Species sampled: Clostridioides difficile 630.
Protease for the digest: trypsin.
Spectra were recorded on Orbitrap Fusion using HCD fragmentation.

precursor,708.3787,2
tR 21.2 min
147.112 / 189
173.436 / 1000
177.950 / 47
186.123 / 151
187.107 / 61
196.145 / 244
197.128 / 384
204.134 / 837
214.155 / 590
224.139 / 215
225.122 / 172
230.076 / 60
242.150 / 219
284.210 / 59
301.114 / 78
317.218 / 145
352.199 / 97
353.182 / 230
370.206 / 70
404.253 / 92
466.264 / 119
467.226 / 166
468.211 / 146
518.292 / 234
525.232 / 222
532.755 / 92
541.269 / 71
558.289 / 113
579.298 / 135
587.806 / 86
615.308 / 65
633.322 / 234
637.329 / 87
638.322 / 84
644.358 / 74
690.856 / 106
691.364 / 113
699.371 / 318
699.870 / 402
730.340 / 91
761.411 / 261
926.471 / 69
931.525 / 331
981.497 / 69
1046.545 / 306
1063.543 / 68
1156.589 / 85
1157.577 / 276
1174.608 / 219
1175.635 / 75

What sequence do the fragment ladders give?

In neutral form, the 2+ precursor at m/z 708.3787 has a mass of 1414.743 Da.

y ions read from the C-terminal end; the starting point is water plus a proton (19.018):
y1 147.112: +128.094 = K
y2 204.134: +57.022 = G
y3 317.218: +113.084 = L/I
y4 404.253: +87.035 = S
y5 518.292: +114.039 = N
y6 633.322: +115.030 = D
y7 761.411: +128.089 = K
y9 931.525: +170.114 = a gap that may be A + V, or G + L/I (this step gives no order)
y10 1046.545: +115.020 = D
y11 1174.608: +128.063 = Q
Going from the last y ion to the whole peptide (MH+): 241.14 = a gap that may be L/I + Q (this step gives no order)

Stepping through the b ions from the N-terminus, beginning from a proton (1.007):
b2 242.150: +241.143 = a gap that may be L/I + Q (this step gives no order)
b3 370.206: +128.056 = Q

Sequence with mass gaps: [241.143]QD[170.114]KDNSLGK. L stands for leucine or isoleucine, which have the same mass.

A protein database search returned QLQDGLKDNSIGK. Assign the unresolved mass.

241.143 = QL (calculated 241.143)
170.114 = GL (calculated 170.106)
Calculated mass 1414.742 Da; observed 1414.743 Da.

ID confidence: 99%
Peaks accounted for:
- y1, 147.11
- y2-18, 186.12
- y2-17, 187.11
- y2, 204.13
- a2, 214.16
- b2-18, 224.14
- b2-17, 225.12
- int(DN), 230.08
- b2, 242.15
- int(QDG), 301.11
- y3, 317.22
- b3-18, 352.20
- b3-17, 353.18
- b3, 370.21
- y4, 404.25
- y9^2+, 466.26
- b4-18, 467.23
- b4-17, 468.21
- y5, 518.29
- b5-17, 525.23
- b10-18^2+, 541.27
- y11-17^2+, 579.30
- y11^2+, 587.81
- y6-18, 615.31
- y6, 633.32
- b6-18, 637.33
- b6-17, 638.32
- y12^2+, 644.36
- parent-18^2+, 699.37
- parent-17^2+, 699.87
- y7, 761.41
- y9, 931.53
- y10, 1046.55
- y11-18, 1156.59
- y11-17, 1157.58
- y11, 1174.61